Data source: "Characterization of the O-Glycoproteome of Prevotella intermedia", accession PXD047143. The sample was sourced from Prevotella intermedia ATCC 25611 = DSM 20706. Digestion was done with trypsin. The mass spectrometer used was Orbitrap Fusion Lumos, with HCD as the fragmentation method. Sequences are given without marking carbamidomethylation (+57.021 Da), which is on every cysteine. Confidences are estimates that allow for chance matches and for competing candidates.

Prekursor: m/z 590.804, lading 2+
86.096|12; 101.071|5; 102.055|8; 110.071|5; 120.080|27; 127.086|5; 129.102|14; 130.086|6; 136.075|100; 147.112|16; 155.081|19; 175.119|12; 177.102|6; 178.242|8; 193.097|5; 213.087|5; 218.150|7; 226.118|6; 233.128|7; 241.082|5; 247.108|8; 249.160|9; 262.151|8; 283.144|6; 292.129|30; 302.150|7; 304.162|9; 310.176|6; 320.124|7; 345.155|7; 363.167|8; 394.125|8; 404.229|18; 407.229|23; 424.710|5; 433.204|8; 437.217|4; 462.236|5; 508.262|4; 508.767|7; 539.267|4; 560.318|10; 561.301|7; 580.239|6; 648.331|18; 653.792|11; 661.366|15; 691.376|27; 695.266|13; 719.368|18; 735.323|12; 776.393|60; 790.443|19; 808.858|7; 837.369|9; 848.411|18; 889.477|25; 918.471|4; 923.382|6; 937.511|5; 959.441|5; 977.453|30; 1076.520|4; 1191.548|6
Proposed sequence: AGYLN(deam)TGVWAK
Reliability: almost certain
Lower-ranked matches: none
Share of listed intensity explained: 40%; Bonds covered: 7 of 10; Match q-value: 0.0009; Precursor neutral mass: 1179.593 Da
Identified fragments: L/I immonium (86.096); a(2) (101.071); y(1)-H2O (129.102); y(1)-NH3 (130.086); Y immonium (136.075); y(1) (147.112); y(2) (218.150); b(3) (292.129); y(3) (404.229); y(5) (560.318); y(6) (661.366); y(7) (776.393); y(8) (889.477)